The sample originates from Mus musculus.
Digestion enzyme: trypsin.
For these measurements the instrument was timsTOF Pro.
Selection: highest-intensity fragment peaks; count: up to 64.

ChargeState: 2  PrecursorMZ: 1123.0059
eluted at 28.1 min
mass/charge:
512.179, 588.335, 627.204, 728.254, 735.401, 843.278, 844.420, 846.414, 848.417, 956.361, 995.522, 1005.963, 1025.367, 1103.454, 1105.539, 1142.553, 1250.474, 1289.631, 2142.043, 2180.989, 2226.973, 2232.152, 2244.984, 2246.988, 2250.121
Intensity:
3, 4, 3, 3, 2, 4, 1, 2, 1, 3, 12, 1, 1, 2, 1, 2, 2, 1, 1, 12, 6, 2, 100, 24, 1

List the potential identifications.
M[+15.9949]SNYDTDLFM[+15.9949]PYFEAIQK
How sure: high, 99%

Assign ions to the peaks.
* 588.34 = y(5)
* 735.40 = y(6)
* 995.52 = y(8)
* 1142.55 = y(9)
* 1289.63 = y(10)
* 1005.96 = y(16)++
* 512.18 = b(4)
* 627.20 = b(5)
* 728.25 = b(6)
* 843.28 = b(7)
* 956.36 = b(8)
* 1103.45 = b(9)
* 1250.47 = b(10)
* 2244.98 = precursor

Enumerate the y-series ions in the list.
y5, y6, y8, y9, y10 and y16.

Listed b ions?
b4, b5, b6, b7, b8, b9 and b10.

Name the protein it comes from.
Alanine--tRNA ligase, cytoplasmic (Aars1, Q8BGQ7), residues 255 to 272.